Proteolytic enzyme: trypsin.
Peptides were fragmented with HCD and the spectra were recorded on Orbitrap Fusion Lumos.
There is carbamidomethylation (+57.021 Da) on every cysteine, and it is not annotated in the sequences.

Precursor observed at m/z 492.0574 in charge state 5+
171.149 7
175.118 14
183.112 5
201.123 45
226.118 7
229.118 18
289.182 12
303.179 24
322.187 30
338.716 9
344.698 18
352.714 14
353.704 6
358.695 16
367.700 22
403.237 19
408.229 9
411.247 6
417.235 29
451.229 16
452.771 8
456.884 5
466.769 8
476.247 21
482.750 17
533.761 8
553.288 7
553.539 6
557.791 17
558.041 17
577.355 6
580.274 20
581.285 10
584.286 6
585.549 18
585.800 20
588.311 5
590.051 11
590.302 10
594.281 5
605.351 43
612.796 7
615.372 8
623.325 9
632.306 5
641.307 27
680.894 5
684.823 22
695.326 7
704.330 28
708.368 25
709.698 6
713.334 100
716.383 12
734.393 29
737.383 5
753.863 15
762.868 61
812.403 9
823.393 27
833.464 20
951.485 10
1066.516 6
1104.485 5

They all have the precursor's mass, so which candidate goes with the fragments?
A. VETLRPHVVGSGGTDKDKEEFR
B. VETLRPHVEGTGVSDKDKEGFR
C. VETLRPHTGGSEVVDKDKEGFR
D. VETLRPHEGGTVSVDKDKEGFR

VETLRPHVVGSGGTDKDKEEFR, choice A.

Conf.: 99%
Assignments: 175.118 [y1], 322.187 [y2], 451.229 [y3], 226.118 [y3++], 580.274 [y4], 708.368 [y5], 823.393 [y6], 951.485 [y7], 476.247 [y7++], 1066.516 [y8], 533.761 [y8++], 584.286 [y9++], 612.796 [y10++], 641.307 [y11++], 684.823 [y12++], 456.884 [y12+++], 713.334 [y13++], 762.868 [y14++], 812.403 [y15++], 709.698 [y19+++], 229.118 [b2], 833.464 [b7], 417.235 [b7++], 466.769 [b8++], 632.306 [y11-H2O++], 704.330 [y13-H2O++], 753.863 [y14-H2O++], 408.229 [b7-H2O++], 201.123 [a2]